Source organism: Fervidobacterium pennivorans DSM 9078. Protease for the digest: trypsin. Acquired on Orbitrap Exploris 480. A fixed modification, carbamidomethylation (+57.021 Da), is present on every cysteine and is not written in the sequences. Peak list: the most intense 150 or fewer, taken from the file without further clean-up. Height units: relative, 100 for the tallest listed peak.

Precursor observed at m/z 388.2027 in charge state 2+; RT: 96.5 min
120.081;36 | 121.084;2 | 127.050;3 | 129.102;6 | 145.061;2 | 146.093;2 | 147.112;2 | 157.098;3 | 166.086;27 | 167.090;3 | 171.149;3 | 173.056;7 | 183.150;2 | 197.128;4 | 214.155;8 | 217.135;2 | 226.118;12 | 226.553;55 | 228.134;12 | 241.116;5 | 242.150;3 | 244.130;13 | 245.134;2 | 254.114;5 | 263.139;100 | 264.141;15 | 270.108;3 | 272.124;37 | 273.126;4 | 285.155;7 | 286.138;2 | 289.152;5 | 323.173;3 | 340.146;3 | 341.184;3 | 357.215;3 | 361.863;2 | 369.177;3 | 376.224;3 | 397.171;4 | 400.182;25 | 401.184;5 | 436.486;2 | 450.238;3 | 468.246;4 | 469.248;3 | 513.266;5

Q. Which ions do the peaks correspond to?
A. 166.086 [y1]; 263.139 [y2]; 376.224 [y3]; 173.056 [b2]; 272.124 [b3]; 400.182 [b4]; 513.266 [b5]; 254.114 [b3-18]; 145.061 [a2]; 244.130 [a3]; 129.102 [int. GV-28]; 157.098 [int. GV]; 214.155 [int. QL-28]; 228.134 [int. VQ]; 242.150 [int. QL]; 285.155 [int. GVQ]; 120.081 [imm(F)]; 121.084 [imm(F) isotope]; 167.090 [y1 isotope]; 245.134 [a3 isotope]; 264.141 [y2 isotope]; 273.126 [b3 isotope]; 401.184 [b4 isotope]

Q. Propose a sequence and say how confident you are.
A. DGVQLPF (very likely, 95%)

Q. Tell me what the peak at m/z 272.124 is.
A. Ion b3 is the peak at m/z 272.124: the first 3 residues (DGV), charge 1+.

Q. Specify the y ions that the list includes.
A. y1, y2 and y3.